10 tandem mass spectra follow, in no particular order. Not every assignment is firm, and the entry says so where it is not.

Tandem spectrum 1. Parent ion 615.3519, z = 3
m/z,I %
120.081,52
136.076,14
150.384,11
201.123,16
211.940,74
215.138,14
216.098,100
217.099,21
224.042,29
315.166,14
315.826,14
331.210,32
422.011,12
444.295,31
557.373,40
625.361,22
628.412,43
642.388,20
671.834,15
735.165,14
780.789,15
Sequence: TNVTLIFNANQALLAAR[+14.0157] (0.40); else something unlisted (0.60)
Observed mass: 1843.034 Da
Ion assignments: Imm-F = 120.081; int VT = 201.123; int TL = 215.138; b2 = 216.098; b2 isotope = 217.099; b3 = 315.166; y3 = 331.210; y4 = 444.295; y5 = 557.373; b6-NH3 = 625.361; y6 = 628.412; b6 = 642.388

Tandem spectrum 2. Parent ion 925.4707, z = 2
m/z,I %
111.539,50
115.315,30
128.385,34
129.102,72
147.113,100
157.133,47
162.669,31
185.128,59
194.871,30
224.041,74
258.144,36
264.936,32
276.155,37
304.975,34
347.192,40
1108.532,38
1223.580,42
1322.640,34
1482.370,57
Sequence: LAETLVDPETGEILAEK with a sodium ion in place of a proton (+21.982 Da); the site is not settled (0.40); else something unlisted (0.60)
Observed mass: 1848.927 Da
Ion assignments: y1-H2O = 129.102; y1 = 147.113; a2 = 157.133; b2 = 185.128; y2-H2O = 258.144; y2 = 276.155; y3 = 347.192; y10 = 1108.532; y11 = 1223.580; y12 = 1322.640

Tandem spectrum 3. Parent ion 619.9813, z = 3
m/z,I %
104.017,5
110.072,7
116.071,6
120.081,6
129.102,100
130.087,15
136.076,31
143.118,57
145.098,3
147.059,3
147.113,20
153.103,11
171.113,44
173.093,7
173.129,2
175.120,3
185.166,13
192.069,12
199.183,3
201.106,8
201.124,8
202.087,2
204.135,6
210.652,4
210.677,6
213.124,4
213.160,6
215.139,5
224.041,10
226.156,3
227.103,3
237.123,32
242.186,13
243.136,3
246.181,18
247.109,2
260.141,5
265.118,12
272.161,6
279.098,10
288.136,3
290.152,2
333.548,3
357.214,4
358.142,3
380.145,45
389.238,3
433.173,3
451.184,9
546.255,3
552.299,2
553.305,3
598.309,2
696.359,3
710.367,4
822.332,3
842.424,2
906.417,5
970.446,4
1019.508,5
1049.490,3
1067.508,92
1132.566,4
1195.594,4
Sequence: VATYDLKPEMSAYE[+14.0157]VK (0.80); else VATYDLKPE[+14.0157]MSAYEVK (0.05)
Taxon: Bacillus subtilis
Observed mass: 1856.922 Da
Ion assignments, assuming the first: y1-H2O = 129.102; y1-NH3 = 130.087; Imm-Y = 136.076; a2 = 143.118; int AT-CO = 145.098; y1 = 147.113; b2-H2O = 153.103; b2 = 171.113; int AT = 173.093; int E[+14.0157]V-CO = 215.139; int KP = 226.156; int PE = 227.103; int TY-CO = 237.123; int LK = 242.186; int E[+14.0157]V = 243.136; y2 = 246.181; int TY-H2O = 247.109; int TY = 265.118; b3 = 272.161; int YD = 279.098; int DLK = 357.214; int PEM = 358.142; int TYD = 380.145; y3 = 389.238; int ATYD = 451.184; y4 = 552.299; y10 2+ = 598.309; y6 = 710.367; y8 = 970.446; y9-H2O = 1049.490; y9 = 1067.508; y10 = 1195.594

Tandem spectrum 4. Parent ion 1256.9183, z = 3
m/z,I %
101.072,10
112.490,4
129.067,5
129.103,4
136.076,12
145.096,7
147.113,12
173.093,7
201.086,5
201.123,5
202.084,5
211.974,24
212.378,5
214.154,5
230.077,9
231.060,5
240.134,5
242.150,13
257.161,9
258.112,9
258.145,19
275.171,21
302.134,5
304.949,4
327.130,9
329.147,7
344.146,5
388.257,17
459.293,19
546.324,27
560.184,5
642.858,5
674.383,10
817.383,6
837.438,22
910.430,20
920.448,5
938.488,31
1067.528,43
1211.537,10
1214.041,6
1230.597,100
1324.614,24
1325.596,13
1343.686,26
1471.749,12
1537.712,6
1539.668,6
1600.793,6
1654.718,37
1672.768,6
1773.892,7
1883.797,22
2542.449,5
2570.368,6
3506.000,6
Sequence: NDPYALHVN[+0.9840]GEIDDVDDITAEQLYETYQSAIQK (0.90)
Modifications: deamidation on N9
Calculated mass: 3767.7326 Da
Taxon: Bacillus subtilis
Observed mass: 3767.733 Da
Ion assignments: Imm-Q = 101.072; y1-H2O = 129.103; Imm-Y = 136.076; int TA-CO = 145.096; y1 = 147.113; int TA = 173.093; int AE = 201.086; a2 = 202.084; int QL-CO = 214.154; b2 = 230.077; int DD = 231.060; int QL = 242.150; y2-H2O = 257.161; y2-NH3 = 258.145; y2 = 275.171; int TAE = 302.134; b3 = 327.130; int AEQ = 329.147; int IDD = 344.146; y3 = 388.257; y4 = 459.293; y5 = 546.324; y6 = 674.383; y7 = 837.438; b8 = 910.430; y8 = 938.488; y9 = 1067.528; b11 = 1211.537; y21-H2O 2+ = 1214.041; y10 = 1230.597; b12 = 1324.614; y11 = 1343.686; y12 = 1471.749; b27-NH3 2+ = 1539.668; y13 = 1600.793; b17 = 1883.797

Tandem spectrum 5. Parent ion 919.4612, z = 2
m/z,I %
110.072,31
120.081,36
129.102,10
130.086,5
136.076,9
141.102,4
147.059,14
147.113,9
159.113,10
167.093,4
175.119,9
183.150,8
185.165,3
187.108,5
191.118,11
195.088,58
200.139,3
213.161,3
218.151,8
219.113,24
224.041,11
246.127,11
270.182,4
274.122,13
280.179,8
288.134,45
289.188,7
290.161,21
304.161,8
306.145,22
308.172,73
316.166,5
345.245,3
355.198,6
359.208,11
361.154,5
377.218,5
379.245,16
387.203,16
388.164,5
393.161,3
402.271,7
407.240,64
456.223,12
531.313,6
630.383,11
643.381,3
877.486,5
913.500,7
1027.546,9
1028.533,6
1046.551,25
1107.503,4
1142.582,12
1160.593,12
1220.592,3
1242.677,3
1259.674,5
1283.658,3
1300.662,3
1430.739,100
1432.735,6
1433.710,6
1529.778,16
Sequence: FASVC[+71.0371]VNPTW[+31.9898]VELAAK (0.40); else something unlisted (0.60)
Observed mass: 1836.908 Da
Ion assignments: Imm-F = 120.081; y1-H2O = 129.102; y1-NH3 = 130.086; y1 = 147.113; a2 = 191.118; y2-H2O = 200.139; y2 = 218.151; b2 = 219.113; b3-H2O = 288.134; y3 = 289.188; b3 = 306.145; int SVC[+71.0371] = 361.154; b4-H2O = 387.203; int C[+71.0371]VN = 388.164; y4 = 402.271; y5 = 531.313; y6 = 630.383; y9-H2O = 1028.533; y9 = 1046.551; y10-H2O = 1142.582; y10 = 1160.593; y11 = 1259.674; y12 = 1433.710

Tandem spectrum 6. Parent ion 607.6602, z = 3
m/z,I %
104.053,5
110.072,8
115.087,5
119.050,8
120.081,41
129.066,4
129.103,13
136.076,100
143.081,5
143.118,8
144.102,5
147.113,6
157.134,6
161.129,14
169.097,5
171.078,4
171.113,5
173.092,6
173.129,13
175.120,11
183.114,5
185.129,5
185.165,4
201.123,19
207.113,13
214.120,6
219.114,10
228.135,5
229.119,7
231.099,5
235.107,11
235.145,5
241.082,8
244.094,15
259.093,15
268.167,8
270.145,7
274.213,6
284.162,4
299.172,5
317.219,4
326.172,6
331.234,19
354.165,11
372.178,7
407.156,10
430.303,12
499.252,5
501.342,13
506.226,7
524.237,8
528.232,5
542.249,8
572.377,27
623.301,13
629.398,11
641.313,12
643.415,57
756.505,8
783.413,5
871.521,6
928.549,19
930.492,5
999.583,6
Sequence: no confident match
Observed mass: 1819.959 Da

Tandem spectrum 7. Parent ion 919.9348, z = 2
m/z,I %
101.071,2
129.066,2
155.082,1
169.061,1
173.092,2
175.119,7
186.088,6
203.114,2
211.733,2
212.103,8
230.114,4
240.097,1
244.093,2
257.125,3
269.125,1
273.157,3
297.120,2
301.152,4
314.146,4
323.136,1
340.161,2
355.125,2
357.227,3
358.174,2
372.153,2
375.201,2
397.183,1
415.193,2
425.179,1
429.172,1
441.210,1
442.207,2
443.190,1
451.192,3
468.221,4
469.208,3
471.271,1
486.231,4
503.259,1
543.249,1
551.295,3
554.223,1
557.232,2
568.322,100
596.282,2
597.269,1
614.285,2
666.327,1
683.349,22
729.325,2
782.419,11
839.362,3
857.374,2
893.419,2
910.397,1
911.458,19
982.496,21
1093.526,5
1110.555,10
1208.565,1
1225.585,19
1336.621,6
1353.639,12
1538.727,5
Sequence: no confident match
Observed mass: 1837.855 Da

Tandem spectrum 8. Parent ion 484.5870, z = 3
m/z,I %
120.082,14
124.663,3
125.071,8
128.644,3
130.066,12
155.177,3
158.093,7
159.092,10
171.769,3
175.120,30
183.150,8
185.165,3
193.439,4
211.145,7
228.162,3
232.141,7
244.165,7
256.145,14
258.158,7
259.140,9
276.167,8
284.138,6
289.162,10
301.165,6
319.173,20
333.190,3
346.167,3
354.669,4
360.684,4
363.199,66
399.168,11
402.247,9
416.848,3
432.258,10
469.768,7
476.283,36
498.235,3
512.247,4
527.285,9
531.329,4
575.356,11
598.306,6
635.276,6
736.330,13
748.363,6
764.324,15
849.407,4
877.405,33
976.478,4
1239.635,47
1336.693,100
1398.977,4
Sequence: IPWDVLEVISTR plus an aluminium ion in place of three protons (+23.958 Da), site not determined (0.90)
Taxon: Bacillus subtilis
Observed mass: 1450.739 Da
Ion assignments: y1-NH3 = 158.093; Imm-W = 159.092; y1 = 175.120; a2 = 183.150; b2 = 211.145; y2-H2O = 258.158; y2-NH3 = 259.140; y2 = 276.167; y3-NH3 = 346.167; y3 = 363.199; y4 = 476.283; y5 = 575.356; b5 = 635.276; b6 = 748.363; int PWD[+23.9581]VLE = 764.324; a7 = 849.407; b7 = 877.405; b8 = 976.478

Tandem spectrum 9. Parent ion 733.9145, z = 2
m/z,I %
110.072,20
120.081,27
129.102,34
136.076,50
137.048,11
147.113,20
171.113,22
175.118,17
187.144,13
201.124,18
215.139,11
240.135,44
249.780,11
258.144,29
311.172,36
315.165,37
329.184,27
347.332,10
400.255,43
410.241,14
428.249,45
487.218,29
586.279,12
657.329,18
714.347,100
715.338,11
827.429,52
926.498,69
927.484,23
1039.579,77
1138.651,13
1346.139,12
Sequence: LGSAVIVLGAVQN[-17.0265]DK (0.60); else LGSAVIVLGAVQ[-17.0265]NDK (0.15); else something unlisted (0.25)
Observed mass: 1465.814 Da
Ion assignments, assuming the first: y1-H2O = 129.102; y1 = 147.113; b2 = 171.113; b3-H2O = 240.135; b3 = 258.144; b4-H2O = 311.172; int GSAV = 315.165; b4 = 329.184; a5 = 400.255; b5-H2O = 410.241; b5 = 428.249; y4 = 487.218; y5 = 586.279; y6 = 657.329; y7 = 714.347; y8 = 827.429; y9 = 926.498; y10 = 1039.579; y11 = 1138.651

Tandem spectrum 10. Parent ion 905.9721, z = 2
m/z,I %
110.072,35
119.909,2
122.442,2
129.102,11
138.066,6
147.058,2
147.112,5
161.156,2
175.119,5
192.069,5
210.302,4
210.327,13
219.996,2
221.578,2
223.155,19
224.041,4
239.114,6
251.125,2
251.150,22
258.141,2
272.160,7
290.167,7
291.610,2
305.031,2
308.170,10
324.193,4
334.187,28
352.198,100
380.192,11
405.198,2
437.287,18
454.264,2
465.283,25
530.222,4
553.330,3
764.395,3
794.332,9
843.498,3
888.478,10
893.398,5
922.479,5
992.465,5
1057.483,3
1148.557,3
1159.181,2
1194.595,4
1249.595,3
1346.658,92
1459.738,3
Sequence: LTHLPTGVVVSC[+71.0371]QDE[+14.0157]K (0.40); else something unlisted (0.60)
Observed mass: 1809.930 Da
Ion assignments: Imm-H = 110.072; y1-H2O = 129.102; y1 = 147.112; int HL-CO = 223.155; int TH = 239.114; int HL = 251.150; int TGV = 258.141; y2-H2O = 272.160; y2 = 290.167; b3-H2O = 334.187; b3 = 352.198; y3 = 405.198; a4 = 437.287; int PTGVV = 454.264; b4 = 465.283; int PTGVVV = 553.330; y6 = 794.332; y7 = 893.398; y8 = 992.465; y10 = 1148.557; y11 = 1249.595; y12 = 1346.658; y13 = 1459.738

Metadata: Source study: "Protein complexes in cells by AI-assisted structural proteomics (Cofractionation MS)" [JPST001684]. The sample is from Bacillus subtilis subsp. subtilis str. 168. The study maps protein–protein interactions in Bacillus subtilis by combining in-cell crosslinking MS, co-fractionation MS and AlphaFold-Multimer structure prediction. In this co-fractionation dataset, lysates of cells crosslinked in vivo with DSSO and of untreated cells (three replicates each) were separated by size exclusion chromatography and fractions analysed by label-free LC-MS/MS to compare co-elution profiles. Proteins were digested with trypsin. The instrument in this experiment was Q Exactive.